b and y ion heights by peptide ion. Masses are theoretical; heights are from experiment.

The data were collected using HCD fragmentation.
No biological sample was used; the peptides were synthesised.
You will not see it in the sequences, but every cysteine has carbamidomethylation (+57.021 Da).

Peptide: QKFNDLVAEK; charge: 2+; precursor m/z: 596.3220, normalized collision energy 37
* 147.113,76% y1
* 257.161,5% b2
* 276.155,35% y2
* 347.193,100% y3
* 404.229,7% b3
* 446.261,36% y4
* 468.245,3% y8(2+)
* 518.272,1% b4
* 532.293,9% y9(2+)
* 559.345,26% y5
* 633.299,3% b5
* 674.372,19% y6
* 746.383,2% b6
* 788.415,30% y7
* 845.452,1% b7
* 916.489,1% b8
* 935.483,45% y8
* 1045.531,1% b9
* 1063.578,3% y9

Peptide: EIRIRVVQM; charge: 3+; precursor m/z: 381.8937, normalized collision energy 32
* 150.058,100% y1
* 334.714,74% b5(2+)
* 384.248,42% b6(2+)
* 433.782,75% b7(2+)
* 497.811,38% b8(2+)

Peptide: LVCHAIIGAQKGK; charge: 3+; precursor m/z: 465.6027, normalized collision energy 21
* 204.134,1% y2
* 213.160,22% b2
* 291.147,1% b5(2+)
* 294.677,11% y6(2+)
* 347.689,8% b6(2+)
* 351.219,14% y7(2+)
* 373.190,3% b3
* 404.231,4% b7(2+)
* 443.279,1% y9(2+)
* 460.288,3% y4
* 510.249,1% b4
* 511.809,6% y10(2+)
* 531.325,5% y5
* 581.286,11% b5
* 588.346,46% y6
* 591.824,100% y11(2+)
* 641.358,28% y12(2+)
* 694.370,31% b6
* 701.430,16% y7
* 807.455,4% b7

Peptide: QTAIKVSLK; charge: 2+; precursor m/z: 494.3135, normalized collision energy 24
* 147.113,51% y1
* 230.114,41% b2
* 260.197,11% y2
* 301.151,9% b3
* 347.229,22% y3
* 379.760,8% y7(2+)
* 414.235,8% b4
* 430.284,14% y8(2+)
* 446.297,20% y4
* 574.392,46% y5
* 641.398,6% b6
* 687.476,31% y6
* 758.513,100% y7
* 841.514,21% b8
* 859.561,20% y8

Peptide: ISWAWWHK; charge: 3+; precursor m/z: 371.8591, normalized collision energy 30
* 147.113,17% y1
* 201.123,7% b2
* 284.172,85% y2
* 364.187,4% y5(2+)
* 457.227,5% y6(2+)
* 470.251,41% y3
* 500.743,6% y7(2+)
* 656.330,34% y4
* 727.367,100% y5
* 913.447,3% y6

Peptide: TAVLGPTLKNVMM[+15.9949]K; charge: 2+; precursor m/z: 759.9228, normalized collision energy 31
* 147.113,28% y1
* 173.092,61% b2
* 272.160,100% b3
* 294.148,19% y2
* 385.245,12% b4
* 425.189,11% y3
* 442.266,9% b5
* 539.293,21% y9(2+)
* 567.804,37% y10(2+)
* 613.352,4% b12(2+)
* 624.346,50% y11(2+)
* 638.300,4% y5
* 673.880,28% y12(2+)
* 709.399,4% y13(2+)
* 766.395,12% y6
* 879.479,4% y7
* 995.588,4% b10
* 1077.579,49% y9
* 1094.657,5% b11
* 1134.601,72% y10
* 1225.697,8% b12
* 1247.685,29% y11

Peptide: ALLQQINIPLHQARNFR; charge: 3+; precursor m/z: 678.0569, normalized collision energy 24
* 175.119,2% y1
* 185.128,29% b2
* 298.213,16% b3
* 396.217,1% y6(2+)
* 426.271,9% b4
* 464.747,1% y7(2+)
* 521.289,1% y8(2+)
* 554.330,12% b5
* 569.815,31% y9(2+)
* 626.357,12% y10(2+)
* 663.369,7% y5
* 667.414,6% b6
* 683.379,78% y11(2+)
* 739.921,70% y12(2+)
* 803.950,100% y13(2+)
* 867.979,63% y14(2+)
* 894.541,5% b8
* 924.521,30% y15(2+)
* 1041.570,1% y8

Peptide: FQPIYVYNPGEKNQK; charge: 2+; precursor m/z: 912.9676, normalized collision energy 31
* 147.113,2% y1
* 275.171,3% y2
* 276.134,56% b2
* 373.187,6% b3
* 389.214,7% y3
* 486.271,6% b4
* 517.309,9% y4
* 539.270,2% y9(2+)
* 646.352,3% y5
* 649.334,5% b5
* 670.336,16% y11(2+)
* 703.373,5% y6
* 726.878,6% y12(2+)
* 748.403,4% b6
* 775.404,100% y13(2+)
* 800.426,59% y7
* 911.466,2% b7
* 914.469,24% y8
* 1077.532,35% y9
* 1176.601,22% y10
* 1339.664,32% y11
* 1452.748,4% y12
* 1549.801,34% y13